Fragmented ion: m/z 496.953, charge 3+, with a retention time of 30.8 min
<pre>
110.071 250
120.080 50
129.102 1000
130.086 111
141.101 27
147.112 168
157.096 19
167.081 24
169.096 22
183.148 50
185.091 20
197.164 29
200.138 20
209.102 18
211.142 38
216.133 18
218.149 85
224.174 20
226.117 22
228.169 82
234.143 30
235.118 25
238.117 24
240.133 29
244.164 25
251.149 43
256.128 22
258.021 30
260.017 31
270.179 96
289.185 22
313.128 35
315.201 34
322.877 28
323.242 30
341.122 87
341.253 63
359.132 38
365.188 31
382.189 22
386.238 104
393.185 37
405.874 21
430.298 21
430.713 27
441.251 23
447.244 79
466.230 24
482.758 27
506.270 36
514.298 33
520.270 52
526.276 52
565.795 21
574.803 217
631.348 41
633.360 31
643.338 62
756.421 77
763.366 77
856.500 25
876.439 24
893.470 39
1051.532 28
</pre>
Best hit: VKLPSAHLEQPAAK
Confidence in the match: near certain, 99%
PTMs: none | Elemental formula: C67H113N19O19 | Intensity explained: 74% | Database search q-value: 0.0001 | Organism: Nitrospira moscoviensis | Measured neutral mass: 1487.837 Da
Peak assignments:
imm H: 110.071
y(1)-H2O+: 129.102
y(1)-NH3+: 130.086
int(PA-CO): 141.101
y(1)+: 147.112
int(PS-CO): 157.096
int(PS-H2O): 167.081
int(PA): 169.096
int(PS): 185.091
y(2)-H2O+: 200.138
int(AH): 209.102
b(2)-NH3+: 211.142
y(2)+: 218.149
int(QP): 226.117
b(2)+: 228.169
int(PSA-H2O): 238.117
int(PAA): 240.133
int(HL): 251.149
int(PSA): 256.128
y(3)+: 289.185
b(3)-H2O+: 323.242
b(3)+: 341.253
y(4)+: 386.238
int(PSAH): 393.185
y(8)++: 447.244
y(9)++: 482.758
int(PSAHL): 506.270
y(5)+: 514.298
y(10)++: 526.276
y(11)-H2O++: 565.795
y(11)++: 574.803
y(12)++: 631.348
y(6)+: 643.338
y(7)+: 756.421
y(8)+: 893.470

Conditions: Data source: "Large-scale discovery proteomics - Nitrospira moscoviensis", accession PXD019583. This sample is of Nitrospira moscoviensis origin. Experimental condition: run type: fraction series; strain: M-1; genome: NZ_CP011801.1; material: cells; medium: NOB mineral salts medium with nitrite; setting: membrane bioreactor, steady state; extract: soluble protein fraction, high pH reversed-phase fractionated; fraction: high pH fraction 4. Enzyme: trypsin. Acquisition was done on Q Exactive.